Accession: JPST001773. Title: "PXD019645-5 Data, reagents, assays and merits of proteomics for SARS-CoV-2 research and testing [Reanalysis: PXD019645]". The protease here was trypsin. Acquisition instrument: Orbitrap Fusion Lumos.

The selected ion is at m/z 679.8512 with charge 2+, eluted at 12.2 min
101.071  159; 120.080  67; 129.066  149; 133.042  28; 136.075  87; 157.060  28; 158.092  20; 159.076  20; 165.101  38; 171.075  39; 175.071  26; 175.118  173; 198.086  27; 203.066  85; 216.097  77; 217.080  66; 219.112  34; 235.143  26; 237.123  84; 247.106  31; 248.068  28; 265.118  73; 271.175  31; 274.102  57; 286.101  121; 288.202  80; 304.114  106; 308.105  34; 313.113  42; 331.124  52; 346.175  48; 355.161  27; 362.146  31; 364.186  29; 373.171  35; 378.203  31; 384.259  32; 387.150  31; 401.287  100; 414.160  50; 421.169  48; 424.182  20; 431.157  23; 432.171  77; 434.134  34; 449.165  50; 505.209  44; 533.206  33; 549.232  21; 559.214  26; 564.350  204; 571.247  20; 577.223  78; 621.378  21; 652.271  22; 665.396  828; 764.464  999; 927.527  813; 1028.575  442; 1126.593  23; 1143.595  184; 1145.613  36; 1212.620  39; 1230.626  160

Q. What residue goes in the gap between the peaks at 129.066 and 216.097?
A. Spacing 87.031 -> serine (S), residue mass 87.032.

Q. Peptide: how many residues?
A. Length: 12 residues.

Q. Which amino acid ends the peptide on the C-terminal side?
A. Arginine, written R.

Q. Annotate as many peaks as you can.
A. 101.071 [a2], 129.066 [b2], 136.075 [imm(Y)], 158.092 [y1-NH3], 159.076 [int AS], 175.071 [int SD-CO], 175.118 [y1], 198.086 [b3-H2O], 203.066 [int SD], 216.097 [b3], 217.080 [int DT], 237.123 [int TY-CO], 247.106 [int TY-H2O], 265.118 [int TY], 271.175 [y2-NH3], 274.102 [int ASD], 286.101 [int SDT-H2O], 288.202 [y2], 304.114 [int SDT], 313.113 [b4-H2O], 331.124 [b4], 346.175 [int TYV-H2O], 364.186 [int TYV], 378.203 [int TYL], 384.259 [y3-NH3], 401.287 [y3], 414.160 [b5-H2O], 432.171 [b5], 564.350 [y4], 577.223 [b6-H2O], 665.396 [y5], 764.464 [y6], 927.527 [y7], 1028.575 [y8], 1143.595 [y9], 1212.620 [y10-H2O], 1230.626 [y10]

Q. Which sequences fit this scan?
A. GASDTYVTYLIR
How sure: confident, 99%
Runners-up: -

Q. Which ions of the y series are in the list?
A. y1, y2, y3, y4, y5, y6, y7, y8, y9 and y10.